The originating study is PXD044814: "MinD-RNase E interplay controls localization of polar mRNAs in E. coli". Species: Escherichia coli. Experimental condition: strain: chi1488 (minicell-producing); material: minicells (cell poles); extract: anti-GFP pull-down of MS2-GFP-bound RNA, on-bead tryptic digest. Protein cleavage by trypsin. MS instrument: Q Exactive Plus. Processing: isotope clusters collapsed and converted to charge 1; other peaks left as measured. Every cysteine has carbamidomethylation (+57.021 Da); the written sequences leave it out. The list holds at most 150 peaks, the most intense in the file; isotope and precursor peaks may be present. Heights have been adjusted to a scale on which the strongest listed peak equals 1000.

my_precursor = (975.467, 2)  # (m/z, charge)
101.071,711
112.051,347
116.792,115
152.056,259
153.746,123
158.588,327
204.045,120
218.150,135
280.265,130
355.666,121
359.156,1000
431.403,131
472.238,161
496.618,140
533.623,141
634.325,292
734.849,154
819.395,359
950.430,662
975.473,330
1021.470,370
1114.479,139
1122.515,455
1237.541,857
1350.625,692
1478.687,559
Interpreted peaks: 101.071 = immonium Q, 218.150 = y2, 359.156 = b3, 472.238 = b4, 819.395 = y7, 950.430 = y8, 1021.470 = y9, 1122.515 = y10, 1237.541 = y11, 1350.625 = y12, 1478.687 = y13
Ranking:
1) TEQLQLDTAMWDTAQAK, probability 0.99
Chemical formula: C83H132N22O30S
Theoretical neutral mass: 1948.9200 Da
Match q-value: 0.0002
Protein: D-galactose/methyl-galactoside binding periplasmic protein MglB (mglB, P0AEE5)
Taxon: Escherichia coli
Order not shown by the fragments: T1-Q3, W11-Q15, A16-K17